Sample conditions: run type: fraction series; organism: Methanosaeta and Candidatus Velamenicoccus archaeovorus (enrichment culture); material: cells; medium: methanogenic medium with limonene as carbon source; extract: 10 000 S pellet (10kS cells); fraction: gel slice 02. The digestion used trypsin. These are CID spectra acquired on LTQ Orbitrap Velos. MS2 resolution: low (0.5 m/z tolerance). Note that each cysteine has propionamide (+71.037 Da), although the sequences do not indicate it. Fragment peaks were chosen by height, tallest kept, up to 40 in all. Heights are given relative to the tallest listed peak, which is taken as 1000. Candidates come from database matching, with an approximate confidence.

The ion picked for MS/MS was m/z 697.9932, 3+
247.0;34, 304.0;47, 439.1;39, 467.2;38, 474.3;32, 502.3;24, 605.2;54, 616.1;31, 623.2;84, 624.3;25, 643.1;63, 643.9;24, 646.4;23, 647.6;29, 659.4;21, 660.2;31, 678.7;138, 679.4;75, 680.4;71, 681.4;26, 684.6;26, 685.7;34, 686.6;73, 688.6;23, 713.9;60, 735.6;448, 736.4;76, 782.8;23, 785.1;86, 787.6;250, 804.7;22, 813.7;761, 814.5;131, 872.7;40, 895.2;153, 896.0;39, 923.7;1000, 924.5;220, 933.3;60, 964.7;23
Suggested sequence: DMGYGVIEEDLVSASDHVR [0.90]
Modifications: none; Chemical formula: C88H138N24O33S; Calculated mass: 2090.9579 Da; Share of listed intensity explained: 64%; Bonds covered: 6 of 18; Neutral mass: 2090.958 Da
Peaks accounted for: 247.0: b2, 304.0: b3, 439.1: a4, 467.2: b4, 623.2: b6, 624.3: b6 isotope, 678.7: y12++, 735.6: y13++, 785.1: y14++, 813.7: y15++, 895.2: y16++, 923.7: y17++